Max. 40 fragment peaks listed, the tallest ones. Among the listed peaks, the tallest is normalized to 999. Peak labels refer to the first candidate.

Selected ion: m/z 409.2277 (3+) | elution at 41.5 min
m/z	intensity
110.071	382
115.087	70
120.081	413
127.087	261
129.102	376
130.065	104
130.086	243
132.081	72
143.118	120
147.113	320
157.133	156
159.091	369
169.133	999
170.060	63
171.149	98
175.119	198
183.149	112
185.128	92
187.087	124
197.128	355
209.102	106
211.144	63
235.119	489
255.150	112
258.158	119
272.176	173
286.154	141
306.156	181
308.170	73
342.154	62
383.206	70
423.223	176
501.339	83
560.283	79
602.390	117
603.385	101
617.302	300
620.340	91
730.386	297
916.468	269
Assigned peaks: [(147.11, "y1"), (423.22, "y3"), (560.28, "y4"), (617.30, "y5"), (730.39, "y6"), (916.47, "y7"), (211.14, "b2"), (129.10, "y1-H2O"), (130.09, "y1-NH3"), (183.15, "a2"), (308.17, "int(LGH)"), (342.15, "int(GHF)"), (383.21, "int(PVW)"), (110.07, "imm(H)"), (120.08, "imm(F)"), (159.09, "imm(W)")]
Top hit: LPVWLGHFEK
Est. probability: 99%
Mass error: -3.5 ppm
Share of listed intensity explained: 45%
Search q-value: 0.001
Source protein: Calmodulin (PCOR1329_LOCUS68173, A0ABN9WNJ5)
Measured neutral mass: 1224.661 Da

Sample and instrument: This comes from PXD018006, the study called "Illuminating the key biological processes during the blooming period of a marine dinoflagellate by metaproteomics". The sample was prepared from Prorocentrum donghaiense. Trypsin digestion, Strata-X C18 desalting, high-pH reversed-phase fractionation into 10 fractions, each analysed twice by nano-LC-MS/MS on a Q Exactive HF, data-dependent top-30 acquisition, label-free. Recorded for this sample: material: cells (field phytoplankton); setting: coastal sea, dinoflagellate bloom area; extract: tryptic peptides, high-pH reversed-phase fraction. Digested with trypsin. Mass spectrometer Q Exactive HF, fragmentation HCD.